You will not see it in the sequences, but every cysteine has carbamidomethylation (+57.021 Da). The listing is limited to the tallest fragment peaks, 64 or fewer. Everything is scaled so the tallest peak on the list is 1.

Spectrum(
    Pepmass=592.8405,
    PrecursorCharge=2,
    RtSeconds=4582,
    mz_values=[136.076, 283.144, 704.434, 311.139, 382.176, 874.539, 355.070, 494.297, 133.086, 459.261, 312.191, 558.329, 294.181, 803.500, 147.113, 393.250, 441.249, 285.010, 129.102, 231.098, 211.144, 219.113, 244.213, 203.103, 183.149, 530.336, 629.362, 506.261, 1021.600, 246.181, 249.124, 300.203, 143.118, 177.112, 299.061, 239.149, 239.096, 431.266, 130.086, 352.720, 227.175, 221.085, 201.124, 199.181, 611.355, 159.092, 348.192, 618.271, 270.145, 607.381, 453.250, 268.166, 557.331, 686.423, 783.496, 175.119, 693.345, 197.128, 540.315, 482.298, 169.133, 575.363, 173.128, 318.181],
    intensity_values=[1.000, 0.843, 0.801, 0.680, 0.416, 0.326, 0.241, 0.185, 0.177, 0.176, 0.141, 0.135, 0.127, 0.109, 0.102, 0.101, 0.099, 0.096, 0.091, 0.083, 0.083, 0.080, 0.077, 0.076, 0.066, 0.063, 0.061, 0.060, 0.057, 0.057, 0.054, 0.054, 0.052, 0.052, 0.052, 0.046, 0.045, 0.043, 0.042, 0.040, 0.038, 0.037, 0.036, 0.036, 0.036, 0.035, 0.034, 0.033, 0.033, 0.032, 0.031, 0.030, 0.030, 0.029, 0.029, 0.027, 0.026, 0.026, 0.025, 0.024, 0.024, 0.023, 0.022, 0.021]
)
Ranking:
- YFAVPITFVK - 99%
Modifications: none
Chemical formula: C61H89N11O13
Mass error: +2.0 ppm
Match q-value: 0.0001
Observed mass: 1183.666 Da
Stretches of unproven order: none
Interpreted peaks:
y(1) 147.113
y(2) 246.181
y(3) 393.250
y(4) 494.297
y(5) 607.381
y(6) 704.434
y(6)^2+ 352.720
y(7) 803.500
y(8) 874.539
y(9) 1021.600
b(2) 311.139
b(3) 382.176
y(1)-18 129.102
y(1)-17 130.086
y(6)-18 686.423
a(2) 283.144
internal-VP-28 169.133
internal-PI-28 183.149
internal-VP 197.128
internal-PI 211.144
internal-FA 219.113
internal-TF 249.124
internal-AVP 268.166
internal-PIT-18 294.181
internal-PIT 312.191
internal-FAV 318.181
internal-TFV 348.192
internal-PITF 459.261
internal-PITFV 558.329
Y immonium 136.076

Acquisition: Organism of origin: Entamoeba histolytica HM-1:IMSS. Sample conditions: strain: HM-1:IMSS; material: trophozoites; genotype: empty vector (pEhEx-HA mock); treatment: DSP crosslinking; medium: BIS medium; extract: anti-HA co-immunoprecipitation eluate. For digestion, trypsin was used. Instrument used: Orbitrap Fusion Lumos.